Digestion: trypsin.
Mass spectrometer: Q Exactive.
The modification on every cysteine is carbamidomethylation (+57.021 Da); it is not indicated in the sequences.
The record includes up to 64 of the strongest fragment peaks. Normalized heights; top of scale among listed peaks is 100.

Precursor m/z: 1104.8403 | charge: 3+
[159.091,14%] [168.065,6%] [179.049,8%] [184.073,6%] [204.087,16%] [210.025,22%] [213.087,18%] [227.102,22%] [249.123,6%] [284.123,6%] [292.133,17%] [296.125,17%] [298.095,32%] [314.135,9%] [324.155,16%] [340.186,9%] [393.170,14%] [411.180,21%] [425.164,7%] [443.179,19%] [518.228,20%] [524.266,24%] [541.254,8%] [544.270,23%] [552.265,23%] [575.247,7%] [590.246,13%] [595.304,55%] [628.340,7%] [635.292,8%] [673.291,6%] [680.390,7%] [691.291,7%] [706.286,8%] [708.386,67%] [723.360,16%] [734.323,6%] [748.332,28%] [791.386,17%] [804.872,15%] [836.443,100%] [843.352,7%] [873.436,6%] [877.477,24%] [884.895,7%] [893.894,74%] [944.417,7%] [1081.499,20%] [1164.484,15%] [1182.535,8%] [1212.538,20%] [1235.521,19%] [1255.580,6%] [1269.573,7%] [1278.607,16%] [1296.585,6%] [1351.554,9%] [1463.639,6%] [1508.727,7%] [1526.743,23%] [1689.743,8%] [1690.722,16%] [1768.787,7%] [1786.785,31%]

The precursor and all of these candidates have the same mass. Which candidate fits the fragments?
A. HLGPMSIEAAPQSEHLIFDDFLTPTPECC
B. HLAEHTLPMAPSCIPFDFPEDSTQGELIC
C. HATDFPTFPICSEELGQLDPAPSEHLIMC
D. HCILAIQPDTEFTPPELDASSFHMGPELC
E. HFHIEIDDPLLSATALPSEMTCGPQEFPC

Option D, HCILAIQPDTEFTPPELDASSFHMGPELC. In terms of matched b and y ions, the counts are 1 for A, 3 for B, 3 for C, 21 for D and 1 for E.

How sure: confident
Identified fragments: 836.443 b7 | 893.894 y16++ | 708.386 b6 | 595.304 b5 | 298.095 b2 | 1786.785 y16 | 524.266 b4 | 1526.743 b13 | 552.265 internal PPELD | 227.102 internal PE | 411.180 b3 | 518.228 y4 | 1235.521 y11 | 443.179 internal PDTE | 213.087 internal PD | 292.133 y2 | 296.125 internal PDT-H2O | 324.155 internal PPE | 1278.607 b11 | 1164.484 y10 | 393.170 b3-H2O | 590.246 internal PDTEF | 314.135 internal PDT | 340.186 internal PEL | 1689.743 y15 | 179.049 y1 | 706.286 y6 | 691.291 internal PDTEFT | 1508.727 b13-H2O | 1768.787 y16-H2O | 575.247 y5 | 944.417 y17++ | 884.895 y16-H2O++ | 843.352 y7 | 680.390 a6 | 249.123 internal FT | 1463.639 y13 | 284.123 internal GPE